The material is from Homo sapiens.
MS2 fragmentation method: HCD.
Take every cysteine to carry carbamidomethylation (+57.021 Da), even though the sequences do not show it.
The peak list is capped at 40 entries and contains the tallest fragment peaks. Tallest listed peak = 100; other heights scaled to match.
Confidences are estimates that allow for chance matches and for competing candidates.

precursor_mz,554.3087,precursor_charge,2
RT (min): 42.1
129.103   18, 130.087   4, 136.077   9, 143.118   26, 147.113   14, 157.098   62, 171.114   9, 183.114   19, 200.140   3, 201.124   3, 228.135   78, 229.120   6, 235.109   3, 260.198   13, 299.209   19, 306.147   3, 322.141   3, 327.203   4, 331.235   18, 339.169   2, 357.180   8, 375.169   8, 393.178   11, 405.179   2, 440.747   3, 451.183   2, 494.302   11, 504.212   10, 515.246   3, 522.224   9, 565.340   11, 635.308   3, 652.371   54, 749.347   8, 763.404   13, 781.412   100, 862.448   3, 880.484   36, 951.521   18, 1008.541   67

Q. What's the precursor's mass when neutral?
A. The m/z less the proton mass (1.00728), all multiplied by 2, is 1106.603 Da.

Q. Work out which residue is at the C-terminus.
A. Lysine, K.

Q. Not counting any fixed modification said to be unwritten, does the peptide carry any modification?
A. No, none.

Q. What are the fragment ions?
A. y1 = 147.113; y2 = 260.198; y3 = 331.235; y4 = 494.302; y5 = 565.340; y6 = 652.371; y7 = 781.412; y8 = 880.484; y8++ = 440.747; y9 = 951.521; y10 = 1008.541; b2 = 157.098; b3 = 228.135; b4 = 327.203; y1-NH3 = 130.087; y7-H2O = 763.404; a2 = 129.103; a3 = 200.140; a4 = 299.209; internal-AV-CO = 143.118; internal-AV = 171.114; internal-VE-CO = 201.124; internal-VE = 229.120; internal-AY = 235.109; internal-AYA = 306.147; internal-SAY = 322.141; internal-GAVE = 357.180; internal-SAYA = 393.178; internal-ESAY = 451.183; Imm-Y = 136.077

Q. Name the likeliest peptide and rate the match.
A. VGAVESAYAIK [near certain]

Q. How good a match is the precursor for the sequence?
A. theoretical_mz=554.3059; error=+5.1 ppm.

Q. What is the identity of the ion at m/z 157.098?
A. mz=157.098; ion=b2; description=the first 2 residues (VG), charge 1+

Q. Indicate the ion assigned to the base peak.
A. m/z 781.412 represents y7, namely the last 7 residues (ESAYAIK), charge 1+.